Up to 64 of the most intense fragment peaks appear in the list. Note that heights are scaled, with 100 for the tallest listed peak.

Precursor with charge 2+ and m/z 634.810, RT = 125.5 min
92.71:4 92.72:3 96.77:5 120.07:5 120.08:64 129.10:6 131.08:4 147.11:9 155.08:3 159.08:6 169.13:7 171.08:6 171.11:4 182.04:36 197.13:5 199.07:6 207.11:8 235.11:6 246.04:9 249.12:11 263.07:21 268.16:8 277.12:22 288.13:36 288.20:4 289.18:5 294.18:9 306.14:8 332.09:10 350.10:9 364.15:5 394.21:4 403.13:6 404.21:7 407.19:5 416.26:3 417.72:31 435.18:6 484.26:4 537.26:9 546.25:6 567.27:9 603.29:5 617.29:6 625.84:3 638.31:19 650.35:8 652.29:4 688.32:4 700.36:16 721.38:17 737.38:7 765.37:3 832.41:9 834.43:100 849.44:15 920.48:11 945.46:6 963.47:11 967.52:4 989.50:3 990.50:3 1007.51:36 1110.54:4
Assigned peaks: 834.43 = y8, 120.08 = imm F, 288.13 = b3-H2O, 417.72 = y8++, 277.12 = int(FE), 638.31 = y6, 963.47 = y9, 249.12 = int(FE-CO), 147.11 = y1, 567.27 = y5, 306.14 = b3, 268.16 = int(PVA), 207.11 = int(SF-CO), 737.38 = y7, 404.21 = y4, 235.11 = int(SF), 435.18 = b4, 945.46 = y9-H2O, 546.25 = int(PVAYD), 617.29 = int(PVAYDA), 129.10 = y1-H2O, 159.08 = b2, 407.19 = a4, 197.13 = int(PV), 364.15 = int(SFE), 289.18 = y3, 131.08 = a2, 1110.54 = y10, 171.11 = int(VA)
Proposed sequence: ASFEPVAYDAAK
Match confidence: 99%
Molecular formula: C58H85N13O19
Calculated mass: 1267.6085 Da
Matched intensity: 58%
Observed mass: 1267.605 Da
Residues the ladder does not order: A1-S2
Probable co-eluting peptide: DM[+15.9949]SAQALNEFK, 2+, precursor 635.29. Ions: 263.07 = b2, 294.18 = y2, 350.10 = b3, 537.26 = y4, 650.35 = y5, 721.38 = y6, 849.44 = y7, 920.48 = y8, 1007.51 = y9

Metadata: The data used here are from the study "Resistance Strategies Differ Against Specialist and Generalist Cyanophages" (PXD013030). Experimental condition: organism: Synechococcus; treatment: cyanophage infection. The digesting enzyme was trypsin. Acquired on Q Exactive with HCD.